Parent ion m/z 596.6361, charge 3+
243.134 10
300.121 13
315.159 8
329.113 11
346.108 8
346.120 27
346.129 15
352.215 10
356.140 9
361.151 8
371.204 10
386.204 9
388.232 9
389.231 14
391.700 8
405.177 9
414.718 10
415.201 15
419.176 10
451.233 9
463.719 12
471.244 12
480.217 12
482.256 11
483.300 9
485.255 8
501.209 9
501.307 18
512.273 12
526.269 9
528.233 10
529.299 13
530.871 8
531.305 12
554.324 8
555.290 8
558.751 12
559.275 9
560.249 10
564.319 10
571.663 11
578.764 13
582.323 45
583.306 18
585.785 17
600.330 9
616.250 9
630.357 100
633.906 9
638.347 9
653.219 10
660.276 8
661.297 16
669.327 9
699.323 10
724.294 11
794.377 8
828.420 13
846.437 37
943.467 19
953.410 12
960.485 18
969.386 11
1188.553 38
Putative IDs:
  TLTVNAPMNSEELVNR, very likely, 90%
Molecular formula: C74H126N22O27S
Theoretical neutral mass: 1786.8883 Da
Mass error: -1.0 ppm
Cleavages seen: 7 of 15
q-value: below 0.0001
Protein: ATP-dependent zinc metalloprotease FtsH (ftsH, B8H444)
Position in protein: 67-82
Species: Caulobacter vibrioides
Measured neutral mass: 1786.886 Da
Order not shown by the fragments: T1-N5, P7-M8, S10-E11, V14-R16
Peaks accounted for: 630.357 (y5), 582.323 (b6-H2O), 1188.553 (y10), 846.437 (y7), 960.485 (y8), 501.307 (y4), 583.306 (b6-NH3), 585.785 (y10-H2O++), 415.201 (y7-NH3++), 828.420 (b8), 529.299 (b5), 471.244 (int. EELV), 512.273 (b5-NH3), 414.718 (y7-H2O++), 243.134 (int. EL), 371.204 (y3-NH3), 388.232 (y3), 600.330 (b6), 386.204 (int. TVNA)

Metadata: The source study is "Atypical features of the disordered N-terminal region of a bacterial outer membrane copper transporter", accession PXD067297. Organism: Caulobacter vibrioides NA1000. Digestion: trypsin. Instrument | timsTOF Pro.